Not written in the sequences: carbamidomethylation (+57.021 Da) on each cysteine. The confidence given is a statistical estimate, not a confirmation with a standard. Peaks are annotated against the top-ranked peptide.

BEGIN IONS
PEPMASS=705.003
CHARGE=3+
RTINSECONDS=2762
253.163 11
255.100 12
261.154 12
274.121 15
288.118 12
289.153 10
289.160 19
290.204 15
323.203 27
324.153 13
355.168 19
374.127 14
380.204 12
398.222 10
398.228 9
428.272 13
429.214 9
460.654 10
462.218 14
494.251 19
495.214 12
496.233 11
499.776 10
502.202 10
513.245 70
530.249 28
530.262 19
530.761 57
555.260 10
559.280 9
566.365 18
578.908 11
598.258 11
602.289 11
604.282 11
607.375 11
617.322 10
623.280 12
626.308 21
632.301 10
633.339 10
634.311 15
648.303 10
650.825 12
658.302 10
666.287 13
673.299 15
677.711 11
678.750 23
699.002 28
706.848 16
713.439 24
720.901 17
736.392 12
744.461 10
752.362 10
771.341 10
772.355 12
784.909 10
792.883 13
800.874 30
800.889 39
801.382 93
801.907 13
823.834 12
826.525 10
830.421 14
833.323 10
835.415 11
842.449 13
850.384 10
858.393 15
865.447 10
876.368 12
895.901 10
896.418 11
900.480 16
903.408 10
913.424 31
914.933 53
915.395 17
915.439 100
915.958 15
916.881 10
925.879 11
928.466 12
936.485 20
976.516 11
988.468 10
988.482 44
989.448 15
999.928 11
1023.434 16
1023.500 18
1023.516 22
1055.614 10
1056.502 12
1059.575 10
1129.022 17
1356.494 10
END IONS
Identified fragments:
289.160,y2
380.204,b3-H2O
398.222,b3
513.245,b4
530.249,y8++
699.002,prec-H2O+++
752.362,y12++
800.889,y13++
858.393,y14++
914.933,y15++
915.439,y15++ isotope
988.468,y16++
Proposed sequence: HFLDPMVVDIRPCEDNR, probability 90%
Mods: only the fixed ones
Calculated monoisotopic mass: 2111.9881 Da
Explained intensity: 23%
Measured neutral mass: 2111.987 Da
Stretches of unproven order: M6-D9, I10-D15, N16-R17

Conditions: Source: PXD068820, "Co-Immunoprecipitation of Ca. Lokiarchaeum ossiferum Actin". Organism: Candidatus Lokiarchaeum ossiferum. Experimental condition: material: formaldehyde-crosslinked cell lysate; treatment: IgG beads (control); extract: immunoprecipitation, on-bead digest. Protein digestion was performed with trypsin. Spectra from timsTOF HT.